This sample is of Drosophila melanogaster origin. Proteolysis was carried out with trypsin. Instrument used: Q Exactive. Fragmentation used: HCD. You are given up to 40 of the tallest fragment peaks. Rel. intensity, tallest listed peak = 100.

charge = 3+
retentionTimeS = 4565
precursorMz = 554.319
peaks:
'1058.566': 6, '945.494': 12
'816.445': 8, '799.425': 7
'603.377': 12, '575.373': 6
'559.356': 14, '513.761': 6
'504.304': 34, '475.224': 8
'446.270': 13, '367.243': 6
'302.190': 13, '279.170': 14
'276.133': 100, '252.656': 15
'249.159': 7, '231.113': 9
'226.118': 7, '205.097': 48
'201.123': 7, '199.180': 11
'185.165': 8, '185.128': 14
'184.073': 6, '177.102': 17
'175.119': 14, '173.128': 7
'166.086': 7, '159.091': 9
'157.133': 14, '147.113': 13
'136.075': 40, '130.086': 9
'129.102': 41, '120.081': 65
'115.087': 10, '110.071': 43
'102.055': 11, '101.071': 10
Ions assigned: 175.119 = y1 | 446.270 = y4 | 559.356 = y5 | 816.445 = y7 | 945.494 = y8 | 1058.566 = y9 | 367.243 = b3 | 504.304 = b4 | 252.656 = b4++ | 603.377 = b5 | 302.190 = b5++ | 799.425 = y7-NH3 | 575.373 = a5 | 101.071 = Q immonium | 102.055 = E immonium | 110.071 = H immonium
Leading candidate: RPIHVIEQELGTLR [near certain, 99%]
Mods: none
Elemental formula: C73H125N23O21
Intensity explained: 32%
Cleavages seen: 8 of 13
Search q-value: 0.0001
Source protein: Gag protein (gag, Q967T6)
Location: 198-211
Measured neutral mass: 1659.935 Da